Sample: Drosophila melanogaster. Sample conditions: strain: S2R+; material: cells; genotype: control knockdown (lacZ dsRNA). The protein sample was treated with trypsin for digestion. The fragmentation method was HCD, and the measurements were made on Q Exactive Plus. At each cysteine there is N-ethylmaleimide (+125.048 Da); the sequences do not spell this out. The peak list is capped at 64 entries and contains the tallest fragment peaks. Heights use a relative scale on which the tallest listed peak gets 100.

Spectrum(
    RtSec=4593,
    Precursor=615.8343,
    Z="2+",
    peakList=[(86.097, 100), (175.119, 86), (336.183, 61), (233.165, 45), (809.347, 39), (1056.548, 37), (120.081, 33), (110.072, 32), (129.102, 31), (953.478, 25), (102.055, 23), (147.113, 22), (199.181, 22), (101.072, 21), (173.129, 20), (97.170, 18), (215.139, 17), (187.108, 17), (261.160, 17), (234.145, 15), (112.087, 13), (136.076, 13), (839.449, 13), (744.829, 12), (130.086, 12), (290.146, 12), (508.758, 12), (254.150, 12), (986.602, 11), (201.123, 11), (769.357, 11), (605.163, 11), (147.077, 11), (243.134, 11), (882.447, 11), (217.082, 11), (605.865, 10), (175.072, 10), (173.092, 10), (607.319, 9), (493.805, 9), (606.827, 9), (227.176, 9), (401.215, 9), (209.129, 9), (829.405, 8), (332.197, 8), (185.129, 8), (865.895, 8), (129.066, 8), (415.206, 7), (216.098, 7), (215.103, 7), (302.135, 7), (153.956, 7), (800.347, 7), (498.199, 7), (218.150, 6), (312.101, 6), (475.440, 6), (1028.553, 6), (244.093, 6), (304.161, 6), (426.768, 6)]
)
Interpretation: FIAIDRNPER [0.99]
Calculated mass: 1229.6517 Da; Mass error: +1.9 ppm; Bond coverage: 6 of 9; Stretches of unproven order: F1-I2, I4-D5, R6-N7
Marked peaks: 86.097 L/I immonium, 175.119 y1, 336.183 y5 2+, 233.165 a2, 1056.548 b9, 120.081 F immonium, 953.478 y8-NH3, 102.055 E immonium, 261.160 b2, 112.087 R-NH3 immonium, 769.357 y6-NH3, 882.447 y7-NH3, 607.319 precursor-NH3 2+, 606.827 precursor-H2O 2+, 401.215 y3, 332.197 b3, 185.129 int IA, 1028.553 a9, 304.161 y2